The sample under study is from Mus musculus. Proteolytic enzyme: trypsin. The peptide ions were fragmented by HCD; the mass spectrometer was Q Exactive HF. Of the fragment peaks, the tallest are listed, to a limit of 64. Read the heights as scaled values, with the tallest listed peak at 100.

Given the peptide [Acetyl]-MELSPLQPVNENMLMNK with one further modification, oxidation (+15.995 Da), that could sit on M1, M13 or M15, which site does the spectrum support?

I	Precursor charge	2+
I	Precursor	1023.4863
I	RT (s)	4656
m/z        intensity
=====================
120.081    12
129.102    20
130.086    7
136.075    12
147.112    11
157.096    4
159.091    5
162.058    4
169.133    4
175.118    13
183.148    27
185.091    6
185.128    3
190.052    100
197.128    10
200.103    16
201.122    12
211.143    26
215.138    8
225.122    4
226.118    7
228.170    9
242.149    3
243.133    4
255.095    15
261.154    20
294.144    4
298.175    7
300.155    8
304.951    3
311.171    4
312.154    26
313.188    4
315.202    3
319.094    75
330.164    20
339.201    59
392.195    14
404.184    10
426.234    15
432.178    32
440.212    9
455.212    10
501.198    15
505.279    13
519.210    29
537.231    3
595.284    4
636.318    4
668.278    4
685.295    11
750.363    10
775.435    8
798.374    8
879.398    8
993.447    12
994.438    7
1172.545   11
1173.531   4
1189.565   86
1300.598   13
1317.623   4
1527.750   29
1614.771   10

The modification must be on M1, not on M13, to fit b1 at 190.052, b2 at 319.094 and y10 at 1189.565. The modification must be on M1, not on M15, to fit b1 at 190.052, b2 at 319.094 and y10 at 1189.565. M1 is the site: [Acetyl]-M[Oxidation]ELSPLQPVNENMLMNK.

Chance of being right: 99%
Assigned peaks:
mz,ion
190.05,b1
1189.57,y10
319.09,b2
339.20,int. PLQ
432.18,b3
519.21,b4
1527.75,y13
183.15,int. PL-CO
312.15,int. ELS-H2O
211.14,int. PL
330.16,int. ELS
129.10,y1-H2O
261.15,y2
255.10,b2-CH4SO
501.20,b4-H2O
426.23,int. SPLQ
392.20,y3
1300.60,y11-NH3
505.28,y4
993.45,y8
201.12,int. LS
1172.55,y10-NH3
147.11,y1
685.30,int. PVNENM
750.36,y6
197.13,int. PV
404.18,a3
455.21,b4-CH4SO
440.21,int. PVNE
215.14,int. EL-CO
879.40,y7
298.18,int. LSP
130.09,y1-NH3
226.12,int. QP
185.09,int. SP
162.06,a1
636.32,y5
243.13,int. EL
157.10,int. SP-CO
225.12,int. EL-H2O
595.28,y10^2
311.17,int. PVN
1317.62,y11
169.13,int. PV-CO
242.15,int. LQ